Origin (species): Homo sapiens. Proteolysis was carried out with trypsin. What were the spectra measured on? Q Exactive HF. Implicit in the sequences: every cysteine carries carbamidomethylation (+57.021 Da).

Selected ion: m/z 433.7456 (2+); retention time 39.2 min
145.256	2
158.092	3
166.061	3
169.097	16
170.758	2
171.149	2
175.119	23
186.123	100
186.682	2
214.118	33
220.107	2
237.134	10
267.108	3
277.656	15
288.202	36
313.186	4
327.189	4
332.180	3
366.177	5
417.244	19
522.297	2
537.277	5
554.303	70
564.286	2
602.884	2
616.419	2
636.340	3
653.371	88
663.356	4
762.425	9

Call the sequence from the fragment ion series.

With m/z 433.7456 and charge 2+, the precursor has a neutral mass of 865.477 Da.

y ions in order from the C-terminus, measured from water plus a proton (19.018):
y1 175.119: +156.101 = R
y2 288.202: +113.083 = L/I
y3 417.244: +129.042 = E
y4 554.303: +137.059 = H
y5 653.371: +99.068 = V
Final y -> MH+: 213.11 = maybe G + R, or N + V; order not shown

b ladder as read from the N-terminus, with a proton (1.007) as the base:
b2 214.118: +213.111 = maybe G + R, or N + V; order not shown
b3 313.186: +99.068 = V

Sequence with mass gaps: <gap 213.111>VHELR. L stands for leucine or isoleucine, which have the same mass.

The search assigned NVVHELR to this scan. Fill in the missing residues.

213.111 = NV (calculated 213.111)
Whole peptide: calculated 865.477 Da, measured 865.477.

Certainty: 99%
Identified fragments: {"y1-NH3": 158.092, "y1": 175.119, "a2": 186.123, "b2": 214.118, "int(VH)": 237.134, "int(HE)": 267.108, "y4 2+": 277.656, "y2": 288.202, "b3": 313.186, "y5 2+": 327.189, "int(VHE)": 366.177, "y3": 417.244, "y4-NH3": 537.277, "y4": 554.303, "y5-NH3": 636.340, "y5": 653.371}